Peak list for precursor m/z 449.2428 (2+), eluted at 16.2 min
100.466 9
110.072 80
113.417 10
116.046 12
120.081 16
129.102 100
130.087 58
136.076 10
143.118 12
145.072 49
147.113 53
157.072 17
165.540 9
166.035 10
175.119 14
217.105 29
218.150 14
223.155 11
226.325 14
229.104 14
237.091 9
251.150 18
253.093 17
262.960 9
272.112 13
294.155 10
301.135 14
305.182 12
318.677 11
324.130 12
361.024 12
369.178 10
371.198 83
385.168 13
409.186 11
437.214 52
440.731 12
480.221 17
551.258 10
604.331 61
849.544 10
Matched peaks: 147.113 y1 | 218.150 y2 | 305.182 y3 | 604.331 y6 | 371.198 y7(2+) | 294.155 b2 | 409.186 b3 | 480.221 b4 | 130.087 y1-17 | 129.102 a1 | 440.731 parent-17(2+) | 253.093 int. HD | 324.130 int. HDA | 437.214 int. HDAL | 110.072 imm H
Peptide matches: {"(+43.01)-LHDALSAK": "90%"}
Share of listed intensity explained: 62% | Protein's organism: Mus musculus | Observed mass: 896.471 Da | Order taken from the database: none

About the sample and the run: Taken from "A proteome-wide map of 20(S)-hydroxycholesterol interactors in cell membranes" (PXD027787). Sample source (organism): Mus musculus. Biotinylated probe pulldowns from NIH3T3 cell lysates; on-bead reduction, alkylation and trypsin digestion; C18 stage-tip desalting; TMT6/TMT10 labelling or label-free; Orbitrap Eclipse with real-time search and Q Exactive HF. Digestion: trypsin. Fragmentation technique: HCD.